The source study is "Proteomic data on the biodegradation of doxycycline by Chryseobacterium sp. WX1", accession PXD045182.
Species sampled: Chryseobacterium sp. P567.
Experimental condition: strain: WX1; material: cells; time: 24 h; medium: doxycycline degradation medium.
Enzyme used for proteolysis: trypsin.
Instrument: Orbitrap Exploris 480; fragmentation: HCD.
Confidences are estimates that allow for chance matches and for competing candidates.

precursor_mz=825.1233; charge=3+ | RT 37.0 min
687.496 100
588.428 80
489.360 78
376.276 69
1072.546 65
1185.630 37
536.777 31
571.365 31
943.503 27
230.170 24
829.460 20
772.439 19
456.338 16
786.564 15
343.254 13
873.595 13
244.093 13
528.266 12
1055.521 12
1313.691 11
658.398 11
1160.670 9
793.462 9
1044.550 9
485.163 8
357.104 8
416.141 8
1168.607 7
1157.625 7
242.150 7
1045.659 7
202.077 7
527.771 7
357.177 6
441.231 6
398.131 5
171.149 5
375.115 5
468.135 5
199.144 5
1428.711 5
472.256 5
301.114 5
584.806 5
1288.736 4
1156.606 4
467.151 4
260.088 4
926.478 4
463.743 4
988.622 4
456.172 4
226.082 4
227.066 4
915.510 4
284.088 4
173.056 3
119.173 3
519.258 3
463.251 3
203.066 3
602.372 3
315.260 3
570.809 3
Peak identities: 376.276: y1 +K(+229.16), 489.360: y2 +I, 588.428: y3 +V, 687.496: y4 +V, 786.564: y5 +V, 873.595: y6 +S, 988.622: y7 +D, 1160.670: y9 +DG, 1288.736: y10 +Q, 343.254: b1 +(+229.16)-I, 456.338: b2 +L, 571.365: b3 +D, 658.398: b4 +S, 772.439: b5 +N, 829.460: b6 +G, 943.503: b7 +N, 1072.546: b8 +E, 1185.630: b9 +L, 1313.691: b10 +Q, 1428.711: b11 +D, 926.478: b7-NH3, 1055.521: b8-NH3, 1168.607: b9-NH3, 315.260: a1, 915.510: a7, 1044.550: a8, 171.149: int VV-CO, 173.056: int DG, 199.144: int VV, 203.066: int DS, 226.082: int NE-H2O, 242.150: int LQ, 244.093: int NE, 260.088: int GDS, 301.114: int GNE, 357.177: int NEL, 375.115: int DGDS, 416.141: int QDGD, 230.170: cleaved tag
Interpretation: (+229.16)-ILDSNGNELQDGDSVVVIK(+229.16) (0.99)
Modifications: a TMT 6/10/11-plex tag on the N-terminus and a TMT 6/10/11-plex tag on K19 | Formula: C101[13C]8H183N25[15N]2O37 | Error: +0.1 ppm | Explained intensity: 82% | Backbone bonds with an ion: 18 of 18 | Neutral mass: 2472.348 Da | Residues whose order the peaks leave open: none